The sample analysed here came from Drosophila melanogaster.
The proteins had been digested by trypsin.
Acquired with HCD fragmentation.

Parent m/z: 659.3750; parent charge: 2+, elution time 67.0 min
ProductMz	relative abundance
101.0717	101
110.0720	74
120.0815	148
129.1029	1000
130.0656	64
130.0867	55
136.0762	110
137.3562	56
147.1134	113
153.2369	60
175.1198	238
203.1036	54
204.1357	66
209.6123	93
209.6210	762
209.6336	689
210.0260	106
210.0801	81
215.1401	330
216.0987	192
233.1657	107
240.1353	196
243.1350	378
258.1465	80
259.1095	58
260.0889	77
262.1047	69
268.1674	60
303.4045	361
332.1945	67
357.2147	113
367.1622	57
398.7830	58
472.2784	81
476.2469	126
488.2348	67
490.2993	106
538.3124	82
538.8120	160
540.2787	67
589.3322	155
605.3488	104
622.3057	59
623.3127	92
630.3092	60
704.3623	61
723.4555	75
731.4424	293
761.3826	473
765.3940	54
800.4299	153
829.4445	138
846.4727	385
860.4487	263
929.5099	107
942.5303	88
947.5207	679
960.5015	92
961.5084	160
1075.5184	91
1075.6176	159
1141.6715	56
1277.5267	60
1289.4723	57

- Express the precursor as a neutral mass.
  Computed: 1316.735 Da. Method: (m/z − 1.00728) × 2.

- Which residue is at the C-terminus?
  Arginine [R].

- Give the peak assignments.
  - y1 +R, 175.1198
- y4 +TIT, 490.2993
- y7 +AGL, 731.4424
- y8 +D, 846.4727
- y9 +T, 947.5207
- y10 +K, 1075.6176
- y10^2+, 538.3124
- b2 +IE, 243.1350
- b4 +KT, 472.2784
- y8-NH3, 829.4445
- a2, 215.1401

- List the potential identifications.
  IEKTDAGLTITR
Probability correct: 99%

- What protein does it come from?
  Electron transfer flavoprotein subunit beta (Etfb, Q8MR58), residues 152 to 163.

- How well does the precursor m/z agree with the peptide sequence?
  With a calculated m/z of 659.3723, the error comes to +4.1 ppm.